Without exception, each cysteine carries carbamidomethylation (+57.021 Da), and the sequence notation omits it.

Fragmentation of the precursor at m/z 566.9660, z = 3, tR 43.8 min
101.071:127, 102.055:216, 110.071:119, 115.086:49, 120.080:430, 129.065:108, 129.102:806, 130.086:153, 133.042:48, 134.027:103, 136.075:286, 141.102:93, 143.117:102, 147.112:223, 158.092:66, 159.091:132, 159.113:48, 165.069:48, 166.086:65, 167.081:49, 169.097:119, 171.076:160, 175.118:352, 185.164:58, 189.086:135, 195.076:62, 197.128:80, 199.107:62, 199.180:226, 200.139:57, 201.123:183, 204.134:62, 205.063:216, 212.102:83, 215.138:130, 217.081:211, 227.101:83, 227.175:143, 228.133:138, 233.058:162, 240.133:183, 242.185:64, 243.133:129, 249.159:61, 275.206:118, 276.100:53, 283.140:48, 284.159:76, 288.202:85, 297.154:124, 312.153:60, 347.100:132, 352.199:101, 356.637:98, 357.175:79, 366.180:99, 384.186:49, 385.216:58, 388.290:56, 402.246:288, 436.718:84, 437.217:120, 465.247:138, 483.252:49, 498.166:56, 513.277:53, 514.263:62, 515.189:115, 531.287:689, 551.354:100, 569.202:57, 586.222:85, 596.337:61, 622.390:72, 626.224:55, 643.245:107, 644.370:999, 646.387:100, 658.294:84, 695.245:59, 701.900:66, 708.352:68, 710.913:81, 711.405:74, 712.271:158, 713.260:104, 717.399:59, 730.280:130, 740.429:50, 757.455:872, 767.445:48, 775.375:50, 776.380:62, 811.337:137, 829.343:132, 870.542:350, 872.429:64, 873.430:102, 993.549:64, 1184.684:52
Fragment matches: 102.055 is immonium E; 133.042 is a1+; 158.092 is y1-NH3+; 175.118 is y1+; 240.133 is internal-PAA; 288.202 is y2+; 297.154 is internal-PAAG; 347.100 is b3+; 357.175 is internal-LEN; 384.186 is internal-PAAGS; 385.216 is y3-NH3+; 402.246 is y3+; 483.252 is internal-PAAGSV; 498.166 is b5-NH3+; 513.277 is y4-H2O+; 514.263 is y4-NH3+; 515.189 is b5+; 531.287 is y4+; 569.202 is b6-NH3+; 586.222 is b6+; 626.224 is b7-NH3+; 643.245 is b7+; 644.370 is y5+; 712.271 is b8-H2O+; 713.260 is b8-NH3+; 730.280 is b8+; 740.429 is y6-NH3+; 757.455 is y6+; 811.337 is b9-H2O+; 829.343 is b9+; 870.542 is y7+; 1184.684 is y11+
Candidate peptides: {"CAN[+0.9840]PAAGSVILLENLR": "99%"}
Monoisotopic mass: 1697.8771 Da | Matched intensity: 43% | Organism: Homo sapiens | Residues whose order the peaks leave open: C1-N3, P4-A5

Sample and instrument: The sample was sourced from Homo sapiens. The sample: run type: fraction series; strain: HCCLM3; material: cells; health: hepatocellular carcinoma; method: Q Exactive, data-dependent LC-MS/MS. Fragmentation was carried out by HCD.